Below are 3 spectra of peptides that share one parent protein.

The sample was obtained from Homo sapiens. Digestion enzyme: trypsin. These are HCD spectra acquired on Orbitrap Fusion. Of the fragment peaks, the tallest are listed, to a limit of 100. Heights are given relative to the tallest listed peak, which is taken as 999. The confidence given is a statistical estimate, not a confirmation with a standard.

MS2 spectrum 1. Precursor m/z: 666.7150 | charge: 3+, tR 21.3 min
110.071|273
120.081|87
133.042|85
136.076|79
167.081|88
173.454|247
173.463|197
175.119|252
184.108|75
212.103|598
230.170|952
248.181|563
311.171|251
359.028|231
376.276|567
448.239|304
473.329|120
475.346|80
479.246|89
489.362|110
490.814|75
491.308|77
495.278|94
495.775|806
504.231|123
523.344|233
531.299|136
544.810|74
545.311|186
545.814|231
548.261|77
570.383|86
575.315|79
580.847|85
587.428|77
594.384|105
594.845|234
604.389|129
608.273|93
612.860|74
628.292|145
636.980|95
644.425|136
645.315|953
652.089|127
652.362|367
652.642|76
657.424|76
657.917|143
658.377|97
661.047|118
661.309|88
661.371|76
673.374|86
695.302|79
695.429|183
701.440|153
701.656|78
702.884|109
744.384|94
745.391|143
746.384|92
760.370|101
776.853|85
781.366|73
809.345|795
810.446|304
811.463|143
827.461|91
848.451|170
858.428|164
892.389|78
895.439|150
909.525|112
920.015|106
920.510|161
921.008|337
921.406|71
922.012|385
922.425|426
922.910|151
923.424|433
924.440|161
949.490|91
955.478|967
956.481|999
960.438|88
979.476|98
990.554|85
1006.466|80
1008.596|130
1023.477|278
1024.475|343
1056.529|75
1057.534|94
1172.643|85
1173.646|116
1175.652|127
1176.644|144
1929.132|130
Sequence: (tmt)-K(tmt)QC(cam)DVVDTAFK(tmt), 99%
Annotated peaks:
120.081 Imm-F
133.042 Imm-C(cam)
230.170 whole tag
376.276 y1+
495.775 b4++
523.344 y2+
545.311 b5++
545.814 b5++ iso1
587.428 b1+
594.384 y3+
594.845 b6++
652.362 b7++
661.047 parent-NH3+++
695.429 y4+
702.884 b8++
909.525 y6+
990.554 b4+
1008.596 y7+

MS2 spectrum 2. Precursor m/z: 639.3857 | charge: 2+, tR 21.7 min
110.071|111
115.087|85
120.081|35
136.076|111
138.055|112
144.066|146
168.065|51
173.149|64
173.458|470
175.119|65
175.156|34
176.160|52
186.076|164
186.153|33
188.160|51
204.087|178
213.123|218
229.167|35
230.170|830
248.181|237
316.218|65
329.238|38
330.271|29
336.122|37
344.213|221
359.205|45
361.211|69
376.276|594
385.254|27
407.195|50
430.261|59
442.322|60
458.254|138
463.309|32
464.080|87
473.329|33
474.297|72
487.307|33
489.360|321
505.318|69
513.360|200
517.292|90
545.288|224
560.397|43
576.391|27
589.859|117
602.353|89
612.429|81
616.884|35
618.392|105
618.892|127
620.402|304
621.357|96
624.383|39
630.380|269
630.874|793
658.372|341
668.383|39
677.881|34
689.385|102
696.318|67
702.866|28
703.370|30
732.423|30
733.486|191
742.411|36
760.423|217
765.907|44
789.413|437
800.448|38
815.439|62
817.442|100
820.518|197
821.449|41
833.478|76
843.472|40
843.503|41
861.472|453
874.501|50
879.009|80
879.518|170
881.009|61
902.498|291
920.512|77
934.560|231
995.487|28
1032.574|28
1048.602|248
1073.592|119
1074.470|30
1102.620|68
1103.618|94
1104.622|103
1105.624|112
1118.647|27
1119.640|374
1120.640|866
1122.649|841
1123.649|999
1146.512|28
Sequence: (tmt)-NNSLMLK(tmt), 99%
Annotated peaks:
230.170 whole tag
316.218 a1+
344.213 b1+
376.276 y1+
430.261 a2+
458.254 b2+
489.360 y2+
517.292 a3+
545.288 b3+
620.402 y3+
630.380 parent-H2O++
630.874 parent-NH3++
658.372 b4+
733.486 y4+
789.413 b5+
820.518 y5+
874.501 a6+
902.498 b6+
934.560 y6+

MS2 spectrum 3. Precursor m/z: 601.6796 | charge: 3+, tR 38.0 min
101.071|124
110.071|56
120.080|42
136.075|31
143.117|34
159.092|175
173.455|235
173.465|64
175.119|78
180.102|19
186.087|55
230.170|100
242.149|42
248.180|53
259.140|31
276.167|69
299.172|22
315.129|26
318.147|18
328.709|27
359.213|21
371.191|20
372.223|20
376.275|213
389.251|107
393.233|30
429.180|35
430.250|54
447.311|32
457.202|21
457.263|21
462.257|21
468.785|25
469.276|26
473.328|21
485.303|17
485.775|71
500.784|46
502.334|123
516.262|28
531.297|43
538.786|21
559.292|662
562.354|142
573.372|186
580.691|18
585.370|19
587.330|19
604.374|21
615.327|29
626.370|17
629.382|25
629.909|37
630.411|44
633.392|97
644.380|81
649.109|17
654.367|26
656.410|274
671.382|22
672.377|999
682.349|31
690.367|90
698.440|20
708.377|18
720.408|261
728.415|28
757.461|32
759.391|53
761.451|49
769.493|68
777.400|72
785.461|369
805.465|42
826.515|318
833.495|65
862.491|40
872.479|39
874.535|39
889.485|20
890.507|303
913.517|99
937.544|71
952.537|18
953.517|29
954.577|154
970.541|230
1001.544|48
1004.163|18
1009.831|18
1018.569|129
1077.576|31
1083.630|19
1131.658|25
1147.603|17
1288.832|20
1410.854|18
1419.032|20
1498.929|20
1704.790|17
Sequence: (tmt)-EAEIIQGIM(ox)ALLTR, 99%
Annotated peaks:
101.071 Imm-Q
175.119 y1+
186.087 int QG
230.170 whole tag
242.149 int IQ
259.140 y2-NH3+
276.167 y2+
299.172 int IQG
318.147 int GIM(ox)
359.213 b1+
372.223 y3-NH3+
389.251 y3+
430.250 b2+
500.784 y9-H2O++
502.334 y4+
531.297 a3+
559.292 b3+
573.372 y5+
644.380 a4+
654.367 b4-H2O+
656.410 y6-CH4SO+
672.377 b4+
720.408 y6+
757.461 a5+
769.493 y7-CH4SO+
785.461 b5+
826.515 y8-CH4SO+
833.495 y7+
890.507 y8+
913.517 b6+
952.537 b7-H2O+
953.517 b7-NH3+
954.577 y9-CH4SO+
970.541 b7+
1001.544 y9-NH3+
1018.569 y9+
1083.630 b8+
1131.658 y10+

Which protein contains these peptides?
Tektin-1 (TEKT1, Q969V4).

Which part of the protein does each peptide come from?
EAEIIQGIMALLTR (139-152), NNSLMLK (233-239), KQCDVVDTAFK (255-265).

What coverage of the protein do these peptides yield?
8% of the sequence (32 out of 418 residues).